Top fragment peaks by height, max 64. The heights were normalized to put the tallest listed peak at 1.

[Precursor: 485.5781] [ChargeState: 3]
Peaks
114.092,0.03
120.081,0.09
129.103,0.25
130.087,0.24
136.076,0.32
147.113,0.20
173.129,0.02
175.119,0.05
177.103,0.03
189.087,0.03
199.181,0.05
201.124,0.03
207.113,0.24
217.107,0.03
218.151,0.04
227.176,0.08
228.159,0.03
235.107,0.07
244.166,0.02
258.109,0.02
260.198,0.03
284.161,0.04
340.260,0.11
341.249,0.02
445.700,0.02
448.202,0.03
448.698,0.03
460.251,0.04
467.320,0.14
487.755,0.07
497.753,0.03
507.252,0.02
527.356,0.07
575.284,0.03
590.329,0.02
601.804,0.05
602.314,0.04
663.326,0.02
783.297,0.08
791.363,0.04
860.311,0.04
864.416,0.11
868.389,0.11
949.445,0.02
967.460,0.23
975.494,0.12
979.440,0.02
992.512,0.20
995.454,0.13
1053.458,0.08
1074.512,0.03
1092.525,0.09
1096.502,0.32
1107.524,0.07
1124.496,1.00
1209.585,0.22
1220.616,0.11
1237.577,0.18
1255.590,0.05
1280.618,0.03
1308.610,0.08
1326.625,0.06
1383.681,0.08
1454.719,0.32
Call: AYLDGPQIVELAK + a calcium ion in place of two protons (+37.947 Da) (site open) (confidence 90%)
Source protein: Uncharacterized protein (SMACR_01282, A0A8S8ZXI4)
Location: 107-119
Species: Sordaria macrospora
Neutral mass: 1453.712 Da
Marked peaks: 129.103 is y1-H2O, 130.087 is y1-NH3, 136.076 is immonium Y, 147.113 is y1, 201.124 is y2-NH3, 207.113 is a2, 218.151 is y2, 235.107 is b2, 601.804 is y11-H2O²⁺, 783.297 is b7, 967.460 is a9, 995.454 is b9, 1096.502 is a10, 1107.524 is y10, 1124.496 is b10, 1209.585 is a11, 1220.616 is y11, 1237.577 is b11, 1280.618 is a12, 1308.610 is b12, 1383.681 is y12, 1454.719 is prec

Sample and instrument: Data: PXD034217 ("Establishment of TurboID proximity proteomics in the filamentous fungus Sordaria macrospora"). The sample under study is from Sordaria macrospora. Sample conditions: material: mycelium; medium: Sordaria Westergaard's medium with 50 nM biotin and 40 mg/L arginine; time: 4 days growth; treatment: biotin boost 10 µM, 30 min; extract: biotin affinity purification (Strep-Tactin). Enzyme used for proteolysis: trypsin. Acquisition was done on Q Exactive HF. Fragment peaks have been charge-reduced to 1+ wherever their charge could be determined.